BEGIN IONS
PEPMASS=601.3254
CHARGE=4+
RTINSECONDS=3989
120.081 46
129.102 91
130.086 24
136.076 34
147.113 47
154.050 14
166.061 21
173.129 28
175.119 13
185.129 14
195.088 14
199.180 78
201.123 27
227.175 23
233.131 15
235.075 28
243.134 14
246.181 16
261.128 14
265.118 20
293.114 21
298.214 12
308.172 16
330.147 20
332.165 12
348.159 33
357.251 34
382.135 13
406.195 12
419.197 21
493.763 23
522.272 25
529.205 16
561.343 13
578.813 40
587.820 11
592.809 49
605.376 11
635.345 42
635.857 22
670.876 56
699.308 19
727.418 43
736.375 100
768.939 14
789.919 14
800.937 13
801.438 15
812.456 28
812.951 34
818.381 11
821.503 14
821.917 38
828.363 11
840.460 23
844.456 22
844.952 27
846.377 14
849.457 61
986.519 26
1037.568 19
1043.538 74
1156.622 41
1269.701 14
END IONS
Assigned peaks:
- immonium F, 120.08
- y1-H2O, 129.10
- y1-NH3, 130.09
- immonium Y, 136.08
- y1, 147.11
- a2, 199.18
- b2, 227.18
- y2, 246.18
- y14-CH4SO 2+, 789.92
- y14 2+, 821.92
Leading candidate: LLEYIKPDFIHVM[Oxidation]QDGQIVK [0.60]; else other [0.40]

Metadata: Digestion: trypsin. Method used for fragmentation: HCD.